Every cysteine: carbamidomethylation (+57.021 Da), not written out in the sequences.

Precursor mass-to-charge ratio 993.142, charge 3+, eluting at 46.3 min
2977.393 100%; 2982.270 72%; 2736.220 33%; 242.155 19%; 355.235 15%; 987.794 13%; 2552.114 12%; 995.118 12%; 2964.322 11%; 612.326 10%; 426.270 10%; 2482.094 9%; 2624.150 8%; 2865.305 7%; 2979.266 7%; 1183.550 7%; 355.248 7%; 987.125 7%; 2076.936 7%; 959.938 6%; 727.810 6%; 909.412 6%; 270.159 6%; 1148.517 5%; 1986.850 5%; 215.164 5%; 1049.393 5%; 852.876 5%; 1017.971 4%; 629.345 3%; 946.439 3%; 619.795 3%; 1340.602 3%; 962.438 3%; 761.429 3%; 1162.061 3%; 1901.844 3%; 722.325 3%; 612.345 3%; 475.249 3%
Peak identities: y4 475.249; y22^2 1183.550; y24 +AD 2552.114; y26 +IA 2736.220; b2 +IQ 242.155; b3 +I 355.235; b4 +A 426.270; b6 +AD 612.326; b14^2 722.325; b16^2 +CT 852.876; b17^2 +L 909.412; b18^2 +T 959.938; b20 +GT 2076.936; b18-NH3 1901.844; precursor-H2O^3 987.125; precursor 2977.393
Peptide candidates:
1. IQIAADSGGMMDRPCTLTGTPESIEQAK (prob. 0.90)
Formula: C122H205N35O45S3 | Calculated mass: 2976.3991 Da | Share of listed intensity explained: 54% | Bond coverage: 10 of 27 | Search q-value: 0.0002 | Observed mass: 2976.404 Da | Residues whose order the peaks leave open: I1-Q2, A5-D6, S7-P14, C15-T16, G19-T20, P21-I24, E25-K28

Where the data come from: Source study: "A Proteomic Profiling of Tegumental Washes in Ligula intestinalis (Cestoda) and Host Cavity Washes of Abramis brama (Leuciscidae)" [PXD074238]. Conditions of this sample: extract: PBS wash with protease inhibitors. Protease for the digest: trypsin. The measurements were made on timsTOF Pro.